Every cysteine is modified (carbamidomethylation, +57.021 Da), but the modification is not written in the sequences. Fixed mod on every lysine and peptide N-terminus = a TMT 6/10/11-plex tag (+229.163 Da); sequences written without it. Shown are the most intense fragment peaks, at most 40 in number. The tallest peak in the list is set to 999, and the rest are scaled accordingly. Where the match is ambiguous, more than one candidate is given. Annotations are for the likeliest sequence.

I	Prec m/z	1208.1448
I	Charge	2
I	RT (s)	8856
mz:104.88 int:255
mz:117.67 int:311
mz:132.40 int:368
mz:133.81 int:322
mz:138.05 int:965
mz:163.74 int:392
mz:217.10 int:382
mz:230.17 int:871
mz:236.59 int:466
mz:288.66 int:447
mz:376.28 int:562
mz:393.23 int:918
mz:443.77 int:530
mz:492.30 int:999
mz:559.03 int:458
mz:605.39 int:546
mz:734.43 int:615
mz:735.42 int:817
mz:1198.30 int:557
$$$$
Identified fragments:
* 376.28 = y1
* 393.23 = b1
* 492.30 = b2
* 605.39 = b3
* 734.43 = b4
* 230.17 = intact tag
Top candidate: YVLEPEISFTPDNSFAK
How sure: 90%
Precursor mass error: -1.0 ppm
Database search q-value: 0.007
Protein match: UDP-glucose glycoprotein glucosyltransferase 1 (UGGT1, A0ABI7YAP5)
Precursor neutral mass: 2414.275 Da

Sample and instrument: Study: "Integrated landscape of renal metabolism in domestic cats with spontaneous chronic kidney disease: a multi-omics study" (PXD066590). Sampled organism(s): Felis catus. Recorded for this sample: material: kidney cortex. Digestion enzyme: trypsin. The spectra were recorded on Orbitrap Fusion Lumos.